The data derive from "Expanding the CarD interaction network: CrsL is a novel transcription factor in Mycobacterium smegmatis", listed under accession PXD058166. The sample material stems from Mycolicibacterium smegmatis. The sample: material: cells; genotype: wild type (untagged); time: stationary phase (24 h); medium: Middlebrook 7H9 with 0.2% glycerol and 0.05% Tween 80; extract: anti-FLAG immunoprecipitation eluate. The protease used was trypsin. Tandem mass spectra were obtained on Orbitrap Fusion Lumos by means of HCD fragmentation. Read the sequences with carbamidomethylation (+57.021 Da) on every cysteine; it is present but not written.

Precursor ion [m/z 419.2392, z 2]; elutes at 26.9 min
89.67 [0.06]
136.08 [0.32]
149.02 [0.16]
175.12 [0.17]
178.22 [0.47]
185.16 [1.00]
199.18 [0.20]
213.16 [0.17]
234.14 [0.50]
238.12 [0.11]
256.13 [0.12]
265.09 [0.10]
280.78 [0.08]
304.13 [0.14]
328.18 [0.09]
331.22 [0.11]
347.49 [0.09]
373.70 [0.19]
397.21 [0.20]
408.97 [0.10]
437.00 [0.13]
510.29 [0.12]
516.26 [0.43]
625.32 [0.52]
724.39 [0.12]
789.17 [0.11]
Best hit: LVDLYSK [very strong, 99%]
Mods: none
Mass error: -0.6 ppm
Share of listed intensity explained: 52%
Bonds covered: 5 of 6
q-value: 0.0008
Protein: GTP cyclohydrolase 1 (folE, I7FU46)
Position in protein: 123-129
Precursor neutral mass: 836.464 Da
Labelled peaks:
89.67 [0.06] [unassigned]
136.08 [0.32] [imm Y]
149.02 [0.16] [unassigned]
175.12 [0.17] [unassigned]
178.22 [0.47] [unassigned]
185.16 [1.00] [a2+]
199.18 [0.20] [unassigned]
213.16 [0.17] [b2+]
234.14 [0.50] [y2+]
238.12 [0.11] [unassigned]
256.13 [0.12] [unassigned]
265.09 [0.10] [unassigned]
280.78 [0.08] [unassigned]
304.13 [0.14] [unassigned]
328.18 [0.09] [b3+]
331.22 [0.11] [unassigned]
347.49 [0.09] [unassigned]
373.70 [0.19] [unassigned]
397.21 [0.20] [y3+]
408.97 [0.10] [unassigned]
437.00 [0.13] [unassigned]
510.29 [0.12] [y4+]
516.26 [0.43] [unassigned]
625.32 [0.52] [y5+]
724.39 [0.12] [y6+]
789.17 [0.11] [unassigned]